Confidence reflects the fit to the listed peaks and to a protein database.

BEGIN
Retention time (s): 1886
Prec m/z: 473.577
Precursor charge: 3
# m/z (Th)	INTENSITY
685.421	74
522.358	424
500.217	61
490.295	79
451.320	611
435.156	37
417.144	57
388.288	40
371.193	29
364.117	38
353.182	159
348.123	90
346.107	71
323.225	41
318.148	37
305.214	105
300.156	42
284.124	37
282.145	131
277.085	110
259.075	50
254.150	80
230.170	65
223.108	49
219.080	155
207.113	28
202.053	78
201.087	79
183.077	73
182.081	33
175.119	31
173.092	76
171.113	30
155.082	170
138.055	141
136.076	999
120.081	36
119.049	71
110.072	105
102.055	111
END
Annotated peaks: 451.320 y1, 522.358 y2, 685.421 y3, 201.087 b2, 300.156 b3, 371.193 b4, 183.077 b2-18, 282.145 b3-18, 353.182 b4-18, 500.217 b5-18, 102.055 a1, 173.092 a2, 171.113 int. AV, 219.080 int. AM[Oxidation], 259.075 int. M[Oxidation]E-18, 277.085 int. M[Oxidation]E, 318.148 int. VAM[Oxidation], 346.107 int. M[Oxidation]ES-18, 348.123 int. AM[Oxidation]E, 364.117 int. M[Oxidation]ES, 435.156 int. AM[Oxidation]ES, 136.076 Y immonium, 305.214 cleaved tag
What it could be: {"EAVAM[Oxidation]ESYAK[TMTpro]": "99%"}
Modifications: oxidation on M5 and a TMTpro tag on K10
Monoisotopic mass: 1417.7084 Da
Explained intensity: 76%
Cleavages seen: 6 of 9
Taxon: Homo sapiens
Stretches of unproven order: E1-A2, M5-S7

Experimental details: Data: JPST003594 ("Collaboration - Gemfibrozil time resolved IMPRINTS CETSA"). Organism(s): Homo sapiens. The protein sample was treated with trypsin for digestion. Spectra from Q Exactive, fragmentation method HCD.